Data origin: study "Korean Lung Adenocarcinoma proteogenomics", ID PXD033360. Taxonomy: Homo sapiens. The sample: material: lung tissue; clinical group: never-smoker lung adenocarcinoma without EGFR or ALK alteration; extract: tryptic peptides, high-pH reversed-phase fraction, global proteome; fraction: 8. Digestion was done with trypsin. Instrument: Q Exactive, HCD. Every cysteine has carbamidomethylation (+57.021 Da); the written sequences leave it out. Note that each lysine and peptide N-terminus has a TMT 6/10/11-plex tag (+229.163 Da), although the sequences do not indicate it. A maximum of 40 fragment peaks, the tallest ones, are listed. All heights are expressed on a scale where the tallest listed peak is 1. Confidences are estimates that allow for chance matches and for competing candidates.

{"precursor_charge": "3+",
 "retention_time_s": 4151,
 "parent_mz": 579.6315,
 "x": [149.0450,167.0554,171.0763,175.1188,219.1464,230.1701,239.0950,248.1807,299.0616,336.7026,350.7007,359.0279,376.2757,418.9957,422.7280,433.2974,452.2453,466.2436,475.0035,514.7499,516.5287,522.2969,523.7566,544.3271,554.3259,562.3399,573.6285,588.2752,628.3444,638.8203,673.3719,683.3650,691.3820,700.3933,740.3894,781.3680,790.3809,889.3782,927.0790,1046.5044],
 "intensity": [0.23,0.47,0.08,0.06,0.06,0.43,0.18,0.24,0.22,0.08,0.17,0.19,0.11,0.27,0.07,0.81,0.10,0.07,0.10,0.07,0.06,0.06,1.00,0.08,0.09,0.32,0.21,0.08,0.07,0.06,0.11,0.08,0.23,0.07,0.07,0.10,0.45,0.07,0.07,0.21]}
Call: unidentified
Neutral mass: 1735.873 Da